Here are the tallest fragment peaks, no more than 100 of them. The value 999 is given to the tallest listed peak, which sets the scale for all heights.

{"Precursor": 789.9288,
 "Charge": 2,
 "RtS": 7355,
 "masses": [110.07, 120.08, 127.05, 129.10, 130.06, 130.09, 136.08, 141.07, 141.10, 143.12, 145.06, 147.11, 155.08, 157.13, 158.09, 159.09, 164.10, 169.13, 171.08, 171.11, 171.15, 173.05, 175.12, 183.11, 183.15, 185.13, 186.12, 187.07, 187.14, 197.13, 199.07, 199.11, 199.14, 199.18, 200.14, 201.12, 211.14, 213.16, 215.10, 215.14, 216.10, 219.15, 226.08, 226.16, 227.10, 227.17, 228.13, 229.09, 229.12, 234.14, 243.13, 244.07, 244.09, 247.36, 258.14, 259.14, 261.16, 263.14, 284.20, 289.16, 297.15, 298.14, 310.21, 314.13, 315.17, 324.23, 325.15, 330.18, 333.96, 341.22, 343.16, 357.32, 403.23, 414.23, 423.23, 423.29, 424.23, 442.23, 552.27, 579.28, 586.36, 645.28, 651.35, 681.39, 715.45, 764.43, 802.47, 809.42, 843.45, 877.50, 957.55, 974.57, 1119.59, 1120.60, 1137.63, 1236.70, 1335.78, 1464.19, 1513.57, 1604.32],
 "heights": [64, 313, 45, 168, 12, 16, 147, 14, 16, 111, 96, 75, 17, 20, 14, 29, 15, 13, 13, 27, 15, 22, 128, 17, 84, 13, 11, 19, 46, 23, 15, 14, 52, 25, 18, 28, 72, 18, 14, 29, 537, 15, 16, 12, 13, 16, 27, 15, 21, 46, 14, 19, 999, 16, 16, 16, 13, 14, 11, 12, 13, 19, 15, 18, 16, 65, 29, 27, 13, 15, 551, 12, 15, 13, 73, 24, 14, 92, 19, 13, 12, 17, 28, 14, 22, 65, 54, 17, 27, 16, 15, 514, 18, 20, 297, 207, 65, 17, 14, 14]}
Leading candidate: [+57.0215]-DAVVYPILVEFTR [85%] or other [15%]
Modified residues: carbamidomethylation on the N-terminus | Calculated monoisotopic mass: 1577.8453 Da | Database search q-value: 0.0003 | Source protein: Hypoxia up-regulated protein 1 (HYOU1, Q9Y4L1) | Protein positions: 439-451 | Organism: Homo sapiens
Peak assignments:
b2 244.09
b3 343.16
a2 216.10
y8 974.57
immonium F 120.08
y9 1137.63
y10 1236.70
immonium Y 136.08
y1 175.12
internal AV-28 143.12
a1 145.06
b4 442.23
internal PI-28 183.15
y3 423.23
internal PI 211.14
y11 1335.78
internal PIL 324.23
y6 764.43
internal VV 199.14
b3-18 325.15
internal VE-28 201.12
y5 651.35
internal AV 171.11
internal IL-28 199.18
internal PILV 423.29
b1 173.05
internal VE 229.12
y9-17 1120.60
internal LV 213.16
y2-17 259.14
a3 315.17
b2-18 226.08
internal IL 227.17
internal VV-28 171.15
internal VY 263.14
y1-17 158.09

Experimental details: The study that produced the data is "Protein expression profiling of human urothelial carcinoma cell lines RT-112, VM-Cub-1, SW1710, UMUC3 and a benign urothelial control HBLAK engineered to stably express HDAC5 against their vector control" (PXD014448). The sample was obtained from Homo sapiens. Experimental condition: strain: UM-UC-3; material: cultured cells; genotype: empty vector control; health: urothelial carcinoma; medium: DMEM GlutaMAX with 10% fetal calf serum. The protein sample was treated with trypsin for digestion. Instrument used: Q Exactive. Fragmentation used: HCD.